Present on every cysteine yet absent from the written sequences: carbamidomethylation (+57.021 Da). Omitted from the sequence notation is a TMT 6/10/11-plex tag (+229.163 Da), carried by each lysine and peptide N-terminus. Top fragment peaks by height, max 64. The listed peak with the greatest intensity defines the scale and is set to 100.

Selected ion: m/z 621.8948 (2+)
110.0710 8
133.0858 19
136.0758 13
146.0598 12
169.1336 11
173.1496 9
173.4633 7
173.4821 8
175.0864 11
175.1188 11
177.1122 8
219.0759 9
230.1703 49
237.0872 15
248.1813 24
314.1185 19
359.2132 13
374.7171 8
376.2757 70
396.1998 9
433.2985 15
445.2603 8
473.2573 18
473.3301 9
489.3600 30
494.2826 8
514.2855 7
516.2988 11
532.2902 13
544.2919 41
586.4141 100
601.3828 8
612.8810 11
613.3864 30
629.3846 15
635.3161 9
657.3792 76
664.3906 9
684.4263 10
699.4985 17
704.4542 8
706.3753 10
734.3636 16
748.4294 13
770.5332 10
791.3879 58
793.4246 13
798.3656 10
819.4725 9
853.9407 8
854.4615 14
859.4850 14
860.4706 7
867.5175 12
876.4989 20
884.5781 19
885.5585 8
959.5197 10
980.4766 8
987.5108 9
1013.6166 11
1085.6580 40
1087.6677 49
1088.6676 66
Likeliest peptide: ENALPIK, firm, 99%
Mods: only the fixed ones
Monoisotopic mass: 1241.7749 Da
Mass error: +0.1 ppm
Bonds covered: 6 of 6
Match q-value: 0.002
From protein: phenylalanine--tRNA ligase (CHLRE_13g603900v5, A0A2K3D1B0)
Observed mass: 1241.775 Da
Fragment matches: 376.2757 y1 | 489.3600 y2 | 586.4141 y3 | 699.4985 y4 | 770.5332 y5 | 884.5781 y6 | 359.2132 b1 | 473.2573 b2 | 544.2919 b3 | 657.3792 b4 | 867.5175 b6 | 445.2603 a2 | 516.2988 a3 | 629.3846 a4 | 613.3864 precursor-NH3++ | 230.1703 intact tag

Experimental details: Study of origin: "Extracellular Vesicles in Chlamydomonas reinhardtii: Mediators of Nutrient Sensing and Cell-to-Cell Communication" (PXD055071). Material from Chlamydomonas reinhardtii was analysed. Sample conditions: material: extracellular vesicles from culture medium. Protease: trypsin. How were the spectra acquired? On Orbitrap Fusion, using HCD.